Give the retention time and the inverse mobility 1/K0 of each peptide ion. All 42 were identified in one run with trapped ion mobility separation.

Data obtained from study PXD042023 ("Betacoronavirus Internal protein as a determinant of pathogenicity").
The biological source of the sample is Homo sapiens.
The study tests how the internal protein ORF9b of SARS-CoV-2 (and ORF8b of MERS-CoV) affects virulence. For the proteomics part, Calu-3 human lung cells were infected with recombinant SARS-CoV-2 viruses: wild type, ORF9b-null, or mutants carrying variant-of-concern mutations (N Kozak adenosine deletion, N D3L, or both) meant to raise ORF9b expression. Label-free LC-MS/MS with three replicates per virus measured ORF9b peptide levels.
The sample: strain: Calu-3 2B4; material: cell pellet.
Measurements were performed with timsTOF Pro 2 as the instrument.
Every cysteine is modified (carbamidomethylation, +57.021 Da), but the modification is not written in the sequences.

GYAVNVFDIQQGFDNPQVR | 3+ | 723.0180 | 46.6 min | 0.893
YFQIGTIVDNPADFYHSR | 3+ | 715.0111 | 44.8 min | 0.951
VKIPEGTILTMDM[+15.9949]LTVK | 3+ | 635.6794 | 43.1 min | 0.855
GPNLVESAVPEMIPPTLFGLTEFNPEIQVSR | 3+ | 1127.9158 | 58.0 min | 1.139
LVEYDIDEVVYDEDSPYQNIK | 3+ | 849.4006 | 46.0 min | 1.059
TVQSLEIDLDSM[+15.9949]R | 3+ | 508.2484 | 36.6 min | 0.807
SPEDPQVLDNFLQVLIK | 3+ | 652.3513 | 56.4 min | 0.873
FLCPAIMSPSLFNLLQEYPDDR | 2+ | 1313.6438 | 56.4 min | 1.345
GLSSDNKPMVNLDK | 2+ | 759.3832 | 22.8 min | 1.011
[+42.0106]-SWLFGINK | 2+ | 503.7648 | 52.8 min | 0.833
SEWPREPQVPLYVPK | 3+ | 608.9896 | 39.5 min | 0.869
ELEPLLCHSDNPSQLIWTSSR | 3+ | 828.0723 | 44.0 min | 0.975
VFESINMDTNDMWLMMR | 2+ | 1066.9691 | 52.1 min | 1.214
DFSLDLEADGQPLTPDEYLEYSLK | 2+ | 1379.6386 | 54.7 min | 1.373
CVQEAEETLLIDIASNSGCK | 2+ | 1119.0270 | 46.9 min | 1.261
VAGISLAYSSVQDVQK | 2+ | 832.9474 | 38.2 min | 1.107
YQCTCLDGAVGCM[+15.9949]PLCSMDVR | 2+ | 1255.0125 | 39.6 min | 1.285
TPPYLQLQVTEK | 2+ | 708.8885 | 37.0 min | 0.993
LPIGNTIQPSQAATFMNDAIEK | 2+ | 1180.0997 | 46.5 min | 1.332
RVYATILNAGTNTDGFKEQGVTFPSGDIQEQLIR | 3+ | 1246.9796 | 44.6 min | 1.212
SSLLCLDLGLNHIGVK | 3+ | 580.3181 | 46.3 min | 0.865
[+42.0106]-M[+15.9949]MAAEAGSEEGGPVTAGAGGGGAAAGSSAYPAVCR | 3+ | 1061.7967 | 38.3 min | 1.296
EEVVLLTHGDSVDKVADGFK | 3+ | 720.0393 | 37.6 min | 0.987
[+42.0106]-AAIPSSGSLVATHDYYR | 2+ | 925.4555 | 38.7 min | 1.242
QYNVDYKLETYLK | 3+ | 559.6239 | 36.8 min | 0.869
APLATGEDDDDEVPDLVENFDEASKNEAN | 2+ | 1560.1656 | 46.8 min | 1.428
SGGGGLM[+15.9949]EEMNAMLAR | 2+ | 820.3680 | 40.5 min | 1.074
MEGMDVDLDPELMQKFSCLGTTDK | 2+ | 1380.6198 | 54.7 min | 1.389
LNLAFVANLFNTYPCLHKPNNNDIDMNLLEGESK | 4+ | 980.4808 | 52.9 min | 0.985
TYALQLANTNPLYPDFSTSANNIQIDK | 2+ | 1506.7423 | 49.1 min | 1.437
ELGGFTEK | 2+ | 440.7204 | 19.8 min | 0.778
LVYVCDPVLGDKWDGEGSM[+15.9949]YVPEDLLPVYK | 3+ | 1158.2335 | 51.4 min | 1.112
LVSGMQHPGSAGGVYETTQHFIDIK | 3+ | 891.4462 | 37.8 min | 1.124
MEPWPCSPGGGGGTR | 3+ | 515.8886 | 44.5 min | 0.781
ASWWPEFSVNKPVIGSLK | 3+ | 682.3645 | 46.9 min | 0.943
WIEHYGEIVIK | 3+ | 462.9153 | 35.6 min | 0.774
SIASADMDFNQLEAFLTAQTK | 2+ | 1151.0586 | 53.6 min | 1.278
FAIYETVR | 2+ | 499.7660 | 31.8 min | 0.854
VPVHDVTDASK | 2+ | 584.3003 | 12.8 min | 0.893
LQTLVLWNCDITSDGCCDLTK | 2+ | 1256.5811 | 47.4 min | 1.339
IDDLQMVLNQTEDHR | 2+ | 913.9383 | 38.7 min | 1.135
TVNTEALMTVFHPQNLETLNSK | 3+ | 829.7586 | 45.9 min | 1.007